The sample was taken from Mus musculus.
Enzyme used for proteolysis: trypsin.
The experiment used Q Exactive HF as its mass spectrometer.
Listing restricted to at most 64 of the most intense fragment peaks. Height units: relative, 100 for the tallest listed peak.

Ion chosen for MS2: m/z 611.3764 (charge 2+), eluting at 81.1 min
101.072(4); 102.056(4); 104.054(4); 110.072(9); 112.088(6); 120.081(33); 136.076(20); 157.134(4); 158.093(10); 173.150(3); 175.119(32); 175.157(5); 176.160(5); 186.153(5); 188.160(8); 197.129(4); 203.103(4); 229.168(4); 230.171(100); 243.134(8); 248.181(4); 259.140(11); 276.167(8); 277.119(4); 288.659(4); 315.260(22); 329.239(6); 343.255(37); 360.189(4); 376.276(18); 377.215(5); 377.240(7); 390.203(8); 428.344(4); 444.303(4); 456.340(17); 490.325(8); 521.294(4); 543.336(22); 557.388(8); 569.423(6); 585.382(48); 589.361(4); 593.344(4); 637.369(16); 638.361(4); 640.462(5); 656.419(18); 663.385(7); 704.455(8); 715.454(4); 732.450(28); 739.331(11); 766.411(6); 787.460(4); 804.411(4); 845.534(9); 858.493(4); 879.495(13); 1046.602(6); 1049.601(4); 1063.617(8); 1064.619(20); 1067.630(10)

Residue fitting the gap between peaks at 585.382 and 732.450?
The residue matching the gap of 147.068 is phenylalanine (F), residue mass 147.068.

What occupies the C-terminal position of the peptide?
R (arginine).

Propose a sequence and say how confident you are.
[+229.1629]-LIEFLTTR (very strong)

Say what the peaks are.
102.06: Imm-E, 112.09: Imm-R-NH3, 120.08: Imm-F, 158.09: y1-NH3, 175.12: y1, 203.10: int TT, 230.17: cleaved tag, 243.13: int IE, 259.14: y2-NH3, 276.17: y2, 277.12: int EF, 315.26: a1, 343.26: b1, 360.19: y3-NH3, 377.22: y3, 390.20: int IEF, 428.34: a2, 456.34: b2, 557.39: a3, 585.38: b3, 637.37: y5, 704.46: a4, 732.45: b4, 766.41: y6, 845.53: b5, 879.50: y7

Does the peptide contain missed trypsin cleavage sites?
No missed sites.

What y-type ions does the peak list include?
y1, y2, y3, y5, y6 and y7.

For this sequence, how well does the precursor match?
Theory gives m/z 611.3739; the error is then +4.2 ppm.